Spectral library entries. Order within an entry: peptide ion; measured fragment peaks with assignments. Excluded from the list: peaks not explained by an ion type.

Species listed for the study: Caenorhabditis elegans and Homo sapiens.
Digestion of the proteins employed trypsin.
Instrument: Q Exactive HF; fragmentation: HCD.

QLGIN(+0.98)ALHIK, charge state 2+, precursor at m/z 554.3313
84.045 8 imm. Q-NH3
84.081 13 imm. K-NH3
86.097 100 imm. L/I
101.072 7 a1
110.072 31 imm. H
129.103 19 y1-H2O
130.086 15 y1-NH3
143.118 31 int. LG-CO
147.113 29 y1
171.113 4 int. LG
201.123 20 int. IN(+0.98)-CO
214.155 31 a2
223.157 5 int. LH-CO
224.140 8 b2-H2O
225.123 13 b2-NH3
229.118 12 int. IN(+0.98)
242.150 10 b2
251.150 13 int. LH
260.197 11 y2
286.141 5 int. GIN(+0.98)
299.172 6 b3
322.188 6 int. ALH
397.256 15 y3
415.731 10 b8-H2O²⁺
437.215 15 int. N(+0.98)ALH
509.271 6 b5-H2O
510.256 5 b5-NH3
510.341 5 y4
545.325 11 parent-H2O²⁺
581.379 11 y5
693.397 7 b7-H2O
696.405 32 y6
866.512 17 y8
Probability: 99%